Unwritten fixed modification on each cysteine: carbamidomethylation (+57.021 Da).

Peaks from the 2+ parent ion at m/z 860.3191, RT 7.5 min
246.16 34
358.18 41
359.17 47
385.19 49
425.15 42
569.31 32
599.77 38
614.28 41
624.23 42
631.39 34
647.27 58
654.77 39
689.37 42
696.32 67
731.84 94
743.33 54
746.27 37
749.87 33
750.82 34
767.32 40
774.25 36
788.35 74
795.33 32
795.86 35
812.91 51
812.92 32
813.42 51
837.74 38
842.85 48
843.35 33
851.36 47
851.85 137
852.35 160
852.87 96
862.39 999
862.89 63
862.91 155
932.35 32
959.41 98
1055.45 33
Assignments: 614.28 [y5], 959.41 [y8 +DTE], 767.32 [y13++], 647.27 [b5], 1055.45 [y9-H2O], 385.19 [b3-H2O], 246.16 [a2], 851.36 [prec-H2O++]
ID: WSEDENDTEEQHSN (strong, 90%)
PTMs: none | Elemental formula: C68H94N20O33 | Theoretical neutral mass: 1718.6292 Da | Intensity explained: 13% | Cleavages seen: 4 of 13 | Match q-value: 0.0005 | Protein match: Protein SLM4 (SLM4, P38247) | Position in protein: 80-93 | Neutral mass: 1718.624 Da | Peptide ends: one end was not made by the enzyme | Order not shown by the fragments: S2-E5, D7-E9, E10-N14

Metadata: The sample is from Saccharomyces cerevisiae. The sample: strain: BY4741; material: isolated vacuoles; genotype: vps35 deletion; time: stationary phase. The protease here was trypsin. The fragment scans are low resolution (about ±0.5 m/z).